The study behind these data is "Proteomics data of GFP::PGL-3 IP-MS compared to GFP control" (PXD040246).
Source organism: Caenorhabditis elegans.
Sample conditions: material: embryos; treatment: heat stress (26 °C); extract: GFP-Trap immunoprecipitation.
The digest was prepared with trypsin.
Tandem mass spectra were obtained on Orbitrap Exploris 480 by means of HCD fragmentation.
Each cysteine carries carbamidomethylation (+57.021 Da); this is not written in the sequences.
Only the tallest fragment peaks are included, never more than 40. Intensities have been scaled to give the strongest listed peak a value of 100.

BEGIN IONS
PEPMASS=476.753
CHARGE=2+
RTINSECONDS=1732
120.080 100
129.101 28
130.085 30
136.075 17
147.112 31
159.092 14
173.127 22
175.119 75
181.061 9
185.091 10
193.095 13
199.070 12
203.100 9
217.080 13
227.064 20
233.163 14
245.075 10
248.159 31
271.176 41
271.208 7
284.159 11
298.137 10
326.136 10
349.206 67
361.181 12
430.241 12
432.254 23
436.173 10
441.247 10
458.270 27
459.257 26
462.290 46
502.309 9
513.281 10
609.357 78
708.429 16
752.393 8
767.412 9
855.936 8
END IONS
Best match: EDVFITTK
Chance of being right: 0.99
Formula: C43H69N9O15; Bond coverage: 6 of 7; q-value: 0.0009; Stretches of unproven order: E1-D2
Ions assigned: y1 = 147.112, y2 = 248.159, y3 = 349.206, y4 = 462.290, y5 = 609.357, y6 = 708.429, b2 = 245.075, y1-H2O = 129.101, y1-NH3 = 130.085, b2-H2O = 227.064, b3-H2O = 326.136, a2 = 217.080, internal-TT-H2O = 185.091, internal-TT = 203.100, F immonium = 120.080